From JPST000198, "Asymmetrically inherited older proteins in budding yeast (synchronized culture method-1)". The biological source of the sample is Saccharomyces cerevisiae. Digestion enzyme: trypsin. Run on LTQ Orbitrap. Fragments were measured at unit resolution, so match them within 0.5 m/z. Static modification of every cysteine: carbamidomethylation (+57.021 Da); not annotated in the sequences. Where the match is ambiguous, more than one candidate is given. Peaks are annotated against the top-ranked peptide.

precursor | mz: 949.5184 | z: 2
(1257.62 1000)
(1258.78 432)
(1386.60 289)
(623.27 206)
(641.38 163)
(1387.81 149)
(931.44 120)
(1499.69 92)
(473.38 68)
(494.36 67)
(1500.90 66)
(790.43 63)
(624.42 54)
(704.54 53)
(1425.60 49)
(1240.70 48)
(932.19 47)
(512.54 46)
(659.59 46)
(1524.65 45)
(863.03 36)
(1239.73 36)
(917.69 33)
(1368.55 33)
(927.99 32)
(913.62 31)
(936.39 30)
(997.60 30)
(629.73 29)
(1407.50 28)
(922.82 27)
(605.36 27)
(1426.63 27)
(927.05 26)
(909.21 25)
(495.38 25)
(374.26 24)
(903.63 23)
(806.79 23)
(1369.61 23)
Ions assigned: y3 +LNK at 374.26; y4 +V at 473.38; y6 +SV at 659.59; y7 +M at 790.43; y8 +I at 903.63; y11 +PQE at 1257.62; y12 +E at 1386.60; y13 +L at 1499.69; b5 at 512.54; b6 +E at 641.38; b13 at 1425.60; b14 +V at 1524.65; y11-NH3 at 1240.70; b5-H2O at 494.36; b6-H2O at 623.27; b5-H2O M+1 at 495.38; b6-H2O M+1 at 624.42; y11 M+1 at 1258.78; b13 M+1 at 1426.63
Proposed peptide: TPSLLEPQEIMSVVLNK
How sure: 99%
Molecular formula: C84H144N20O27S
Explained intensity: 75%
Backbone bonds with an ion: 8 of 16
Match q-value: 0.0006
Order not fixed by the main ion series: T1-L4, P7-E9, S12-V13, L15-K17